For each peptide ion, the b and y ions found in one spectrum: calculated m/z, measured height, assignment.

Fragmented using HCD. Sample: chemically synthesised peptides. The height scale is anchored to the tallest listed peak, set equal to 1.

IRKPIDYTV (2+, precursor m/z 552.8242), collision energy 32
```
118.086;0.13 y1+
219.134;0.62 y2+
270.192;0.12 b2+
304.716;0.04 b5++
362.229;0.26 b6++
382.197;0.03 y3+
398.287;0.17 b3+
443.761;0.34 b7++
494.285;0.33 b8++
495.340;0.03 b4+
496.282;0.01 y8++
497.224;0.01 y4+
608.424;0.36 b5+
707.361;0.01 y6+
723.451;1.00 b6+
835.456;0.03 y7+
886.515;0.37 b7+
987.562;0.08 b8+
991.557;0.01 y8+
```

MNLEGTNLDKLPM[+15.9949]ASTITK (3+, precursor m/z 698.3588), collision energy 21
```
147.113;0.04 y1+
246.091;0.71 b2+
248.160;0.03 y2+
359.175;0.31 b3+
432.728;0.60 y8++
488.217;0.22 b4+
489.270;0.03 y9++
545.239;0.03 b5+
553.318;0.07 y10++
558.771;0.03 b10++
610.831;0.11 y11++
615.313;0.14 b11++
646.286;0.03 b6+
663.840;0.02 b12++
667.373;0.12 y12++
724.395;0.26 y13++
737.357;0.02 b13++
767.397;0.04 y7+
774.919;0.18 y14++
803.429;1.00 y15++
864.450;0.43 y8+
867.951;0.84 y16++
873.413;0.02 b8+
923.458;0.11 b17++
924.493;0.87 y17++
981.514;0.32 y18++
988.440;0.05 b9+
1116.535;0.03 b10+
1229.620;0.15 b11+
```

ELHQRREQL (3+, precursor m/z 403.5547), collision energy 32
```
132.102;0.09 y1+
410.730;0.10 b6++
415.236;0.57 y6++
475.252;0.48 b7++
483.765;1.00 y7++
539.281;0.11 b8++
540.307;0.23 y8++
```

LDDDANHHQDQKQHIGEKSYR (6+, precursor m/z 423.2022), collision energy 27
```
175.119;0.22 y1+
213.111;0.19 y3++
229.118;0.19 b2+
277.158;0.16 y4++
330.510;0.09 y8+++
338.182;0.41 y2+
341.680;0.06 y5++
344.145;0.06 b3+
370.190;0.60 y6++
415.895;0.05 y10+++
425.214;1.00 y3+
426.732;0.69 y7++
458.581;0.32 y11+++
459.172;0.06 b4+
495.262;0.46 y8++
496.923;0.09 y12+++
539.609;0.17 y13+++
553.309;0.25 y4+
559.291;0.14 y9++
581.231;0.10 b10++
585.296;0.39 y14+++
623.339;0.23 y10++
630.982;0.30 y15+++
661.296;0.06 b17+++
668.996;0.19 y16+++
682.352;0.13 y5+
687.368;0.12 y11++
692.675;0.08 y17+++
739.373;0.94 y6+
744.881;0.14 y12++
808.911;0.06 y13++
852.457;0.16 y7+
877.440;0.05 y14++
989.516;0.06 y8+
```

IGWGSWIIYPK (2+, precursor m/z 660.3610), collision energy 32
```
147.113;0.20 y1+
171.113;0.15 b2+
244.166;1.00 y2+
357.192;0.06 b3+
407.229;0.71 y3+
414.214;0.16 b4+
520.313;0.23 y4+
575.308;0.06 y9++
633.397;0.20 y5+
687.325;0.11 b6+
800.409;0.08 b7+
819.476;0.16 y6+
906.508;0.26 y7+
963.530;0.84 y8+
1149.609;0.16 y9+
1206.631;0.58 y10+
```

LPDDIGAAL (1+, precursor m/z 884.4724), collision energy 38
```
132.102;0.02 y1+
203.139;0.05 y2+
211.144;0.11 b2+
326.171;0.12 b3+
331.198;0.01 y4+
441.198;1.00 b4+
554.282;0.03 b5+
611.304;0.03 b6+
682.341;0.02 b7+
753.378;0.01 b8+
771.388;0.01 y8+
```

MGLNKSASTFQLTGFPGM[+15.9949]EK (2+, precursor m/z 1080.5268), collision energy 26
```
147.113;0.17 y1+
480.212;0.18 y4+
577.265;1.00 y5+
631.323;0.18 b6+
702.360;0.18 b7+
724.333;0.24 y6+
781.355;0.21 y7+
789.392;0.18 b8+
882.403;0.23 y8+
890.440;0.24 b9+
995.487;0.17 y9+
1007.474;0.31 b19++
1015.007;0.19 y19++
1278.651;0.31 b12+
1436.720;0.19 b14+
1458.693;0.25 y13+
1529.730;0.19 y14+
1583.789;0.69 b15+
1616.762;0.36 y15+
```

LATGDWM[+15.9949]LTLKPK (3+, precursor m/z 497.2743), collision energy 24
```
147.113;0.01 y1+
185.128;0.20 b2+
244.166;0.05 y2+
286.176;0.02 b3+
293.700;0.01 y5++
350.242;0.01 y6++
372.261;0.02 y3+
423.760;0.01 y7++
458.225;0.01 b5+
485.345;0.03 y4+
516.799;0.04 y8++
574.313;0.02 y9++
586.392;0.05 y5+
602.823;0.12 y10++
653.347;1.00 y11++
672.355;0.01 b12++
688.866;0.39 y12++
699.476;0.05 y6+
791.339;0.01 b7+
846.512;0.01 y7+
904.423;0.01 b8+
1005.471;0.01 b9+
1032.591;0.01 y8+
```

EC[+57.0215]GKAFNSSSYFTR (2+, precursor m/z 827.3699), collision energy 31
```
175.119;0.09 y1+
276.167;0.06 y2+
290.081;0.15 b2+
347.102;0.05 b3+
423.235;0.09 y3+
475.197;0.06 b4+
546.234;0.17 b5+
586.298;0.06 y4+
654.323;0.12 y11++
673.330;0.09 y5+
682.833;0.24 y12++
693.302;0.09 b6+
760.362;0.20 y6+
762.849;0.19 y13++
807.345;0.02 b7+
847.394;0.34 y7+
961.437;0.56 y8+
1068.442;0.01 b10+
1108.506;0.77 y9+
1179.543;1.00 y10+
1231.505;0.01 b11+
1307.638;0.05 y11+
1364.659;0.18 y12+
1378.573;0.01 b12+
```

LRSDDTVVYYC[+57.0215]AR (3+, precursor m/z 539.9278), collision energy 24
```
175.119;0.04 y1+
285.129;0.10 y4++
344.667;0.05 b6++
366.660;0.26 y5++
394.201;0.07 b7++
406.187;0.15 y3+
416.195;0.15 y6++
443.735;0.09 b8++
516.253;0.03 y8++
525.267;0.02 b9++
569.250;0.68 y4+
587.278;0.06 b5+
688.326;0.42 b6+
732.313;1.00 y5+
787.394;0.89 b7+
831.382;0.47 y6+
886.463;0.40 b8+
930.450;0.02 y7+
1049.526;0.05 b9+
```